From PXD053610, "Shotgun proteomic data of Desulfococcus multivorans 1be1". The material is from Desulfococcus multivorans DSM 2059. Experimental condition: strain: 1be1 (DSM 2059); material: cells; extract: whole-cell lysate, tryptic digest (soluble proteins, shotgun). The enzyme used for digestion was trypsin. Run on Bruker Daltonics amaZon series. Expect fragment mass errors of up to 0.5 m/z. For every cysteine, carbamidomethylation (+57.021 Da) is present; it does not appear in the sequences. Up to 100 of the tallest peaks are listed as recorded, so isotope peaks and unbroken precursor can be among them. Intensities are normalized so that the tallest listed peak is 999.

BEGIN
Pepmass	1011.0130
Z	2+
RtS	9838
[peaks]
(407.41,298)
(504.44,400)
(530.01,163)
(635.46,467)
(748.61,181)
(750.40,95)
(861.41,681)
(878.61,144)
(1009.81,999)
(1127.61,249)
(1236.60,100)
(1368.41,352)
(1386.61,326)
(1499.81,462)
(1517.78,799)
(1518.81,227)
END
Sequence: IADETVGVTEEEIMPFLK
ID confidence: 0.90
Next best: none close
Theoretical neutral mass: 2020.0075 Da; Share of listed intensity explained: 69%; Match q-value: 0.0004; Protein: CO-methylating acetyl-CoA synthase (dsmv_0560, S7TGX9); Protein's organism: Desulfococcus multivorans; Neutral mass: 2020.011 Da
Peak identities:
  407.41 y3
  504.44 y4
  530.01 b5
  635.46 y5
  748.61 y6
  861.41 y15++
  1236.60 y10
  1386.61 b13
  1499.81 b14-H2O
  1517.78 b14
  1518.81 b14 isotope